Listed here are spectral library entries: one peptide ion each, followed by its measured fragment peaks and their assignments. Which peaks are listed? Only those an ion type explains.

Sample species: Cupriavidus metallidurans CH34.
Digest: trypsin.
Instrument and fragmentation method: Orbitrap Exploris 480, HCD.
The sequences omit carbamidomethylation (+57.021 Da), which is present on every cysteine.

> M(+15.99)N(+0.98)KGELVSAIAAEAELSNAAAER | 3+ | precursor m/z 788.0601
```
175.119;78 (y1)
185.128;26 (int(AI))
201.087;40 (int(AE))
315.167;27 (int(KGE))
474.232;32 (b9^2)
517.276;27 (y5)
530.773;31 (b10^2)
566.289;28 (b11^2)
631.319;42 (y6)
718.352;100 (y7)
831.428;66 (y8)
947.449;48 (b9)
960.459;56 (y9)
1031.499;59 (y10)
1060.542;20 (b10)
1160.561;26 (y11)
1231.587;37 (y12)
1302.629;30 (y13)
```
Estimated confidence: probable